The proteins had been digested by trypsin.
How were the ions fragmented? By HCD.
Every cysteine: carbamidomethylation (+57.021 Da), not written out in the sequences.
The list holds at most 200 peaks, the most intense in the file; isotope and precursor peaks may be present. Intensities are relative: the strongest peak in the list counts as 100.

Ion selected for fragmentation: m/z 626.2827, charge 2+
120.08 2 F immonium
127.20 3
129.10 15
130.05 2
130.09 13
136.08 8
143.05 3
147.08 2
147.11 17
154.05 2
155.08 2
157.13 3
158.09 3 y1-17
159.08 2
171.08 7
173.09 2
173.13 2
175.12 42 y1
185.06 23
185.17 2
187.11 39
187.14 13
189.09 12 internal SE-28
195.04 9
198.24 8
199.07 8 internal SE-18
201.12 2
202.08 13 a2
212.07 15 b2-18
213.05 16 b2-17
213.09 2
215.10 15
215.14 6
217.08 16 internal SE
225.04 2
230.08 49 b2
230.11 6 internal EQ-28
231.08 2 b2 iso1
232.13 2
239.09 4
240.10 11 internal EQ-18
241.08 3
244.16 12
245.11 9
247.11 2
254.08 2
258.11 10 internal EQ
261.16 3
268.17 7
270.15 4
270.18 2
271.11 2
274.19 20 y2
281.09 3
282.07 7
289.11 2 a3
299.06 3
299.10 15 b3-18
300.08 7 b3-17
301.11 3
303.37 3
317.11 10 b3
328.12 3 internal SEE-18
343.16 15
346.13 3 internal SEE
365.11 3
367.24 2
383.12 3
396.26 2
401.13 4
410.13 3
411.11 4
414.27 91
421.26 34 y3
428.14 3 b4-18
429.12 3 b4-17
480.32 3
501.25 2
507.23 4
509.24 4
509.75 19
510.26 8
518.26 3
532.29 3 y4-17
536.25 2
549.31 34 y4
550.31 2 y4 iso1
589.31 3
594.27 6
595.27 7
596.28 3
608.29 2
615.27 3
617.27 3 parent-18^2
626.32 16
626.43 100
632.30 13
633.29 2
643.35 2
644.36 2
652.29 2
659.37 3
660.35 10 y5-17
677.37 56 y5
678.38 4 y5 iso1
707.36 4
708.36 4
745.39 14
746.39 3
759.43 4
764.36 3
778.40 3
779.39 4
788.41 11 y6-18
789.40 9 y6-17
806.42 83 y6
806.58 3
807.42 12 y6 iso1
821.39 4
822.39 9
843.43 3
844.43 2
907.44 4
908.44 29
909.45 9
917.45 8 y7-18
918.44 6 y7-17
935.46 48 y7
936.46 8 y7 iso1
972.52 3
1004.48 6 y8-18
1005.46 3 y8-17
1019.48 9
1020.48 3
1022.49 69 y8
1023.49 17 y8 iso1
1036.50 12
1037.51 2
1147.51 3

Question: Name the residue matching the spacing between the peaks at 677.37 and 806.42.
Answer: A residue mass of 129.04, that of glutamate (E), matches the observed gap of 129.05.

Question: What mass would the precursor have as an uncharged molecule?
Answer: Result 1250.551 Da; calc: (m/z − 1.00728) × 2.

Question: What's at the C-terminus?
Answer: Arginine, R.

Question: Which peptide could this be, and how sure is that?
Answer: DNSEEQQFVR
Conf.: 99%

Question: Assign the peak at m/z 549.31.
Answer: It is y4 at m/z 549.31: the last 4 residues (QFVR), charge 1+.